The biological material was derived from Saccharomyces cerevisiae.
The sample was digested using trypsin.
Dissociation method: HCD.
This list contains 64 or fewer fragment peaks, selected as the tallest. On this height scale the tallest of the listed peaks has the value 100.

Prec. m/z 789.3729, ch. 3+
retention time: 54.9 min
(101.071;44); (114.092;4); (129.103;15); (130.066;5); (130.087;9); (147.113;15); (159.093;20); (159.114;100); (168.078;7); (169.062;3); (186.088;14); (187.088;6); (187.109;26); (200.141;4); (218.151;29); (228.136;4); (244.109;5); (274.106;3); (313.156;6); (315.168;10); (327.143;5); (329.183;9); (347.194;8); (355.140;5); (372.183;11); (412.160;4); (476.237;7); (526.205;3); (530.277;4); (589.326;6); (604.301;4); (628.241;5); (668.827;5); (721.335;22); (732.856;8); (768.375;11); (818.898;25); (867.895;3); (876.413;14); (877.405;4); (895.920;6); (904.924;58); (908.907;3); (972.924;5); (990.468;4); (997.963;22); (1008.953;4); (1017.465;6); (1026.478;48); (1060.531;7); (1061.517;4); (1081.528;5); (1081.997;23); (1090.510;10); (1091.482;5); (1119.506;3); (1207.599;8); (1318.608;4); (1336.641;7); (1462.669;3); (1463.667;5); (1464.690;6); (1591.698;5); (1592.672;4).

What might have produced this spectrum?
SVQGWGDTAQEFGREELEEAK
ID confidence: 0.99

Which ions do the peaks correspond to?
{"147.113": "y1", "218.151": "y2", "347.194": "y3", "476.237": "y4", "589.326": "y5", "1060.531": "y9", "1207.599": "y10", "604.301": "y10²⁺", "1336.641": "y11", "668.827": "y11²⁺", "732.856": "y12²⁺", "768.375": "y13²⁺", "818.898": "y14²⁺", "876.413": "y15²⁺", "904.924": "y16²⁺", "997.963": "y17²⁺", "1026.478": "y18²⁺", "1090.510": "y19²⁺", "187.109": "b2", "315.168": "b3", "129.103": "y1-H2O", "130.087": "y1-NH3", "200.141": "y2-H2O", "329.183": "y3-H2O", "867.895": "y15-NH3²⁺", "895.920": "y16-H2O²⁺", "1017.465": "y18-H2O²⁺", "1081.997": "y19-NH3²⁺", "159.114": "a2", "186.088": "int. QG", "228.136": "int. VQ", "244.109": "int. GW", "274.106": "int. GDT", "101.071": "Imm-Q", "159.093": "Imm-W"}

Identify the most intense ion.
m/z 159.114, ion a2, the first 2 residues (SV), charge 1+, minus CO.

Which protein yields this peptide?
Mitochondrial outer membrane protein OM45 (OM45, P16547), residues 219 to 239.

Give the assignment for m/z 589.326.
m/z 589.326, ion y5, the last 5 residues (LEEAK), charge 1+.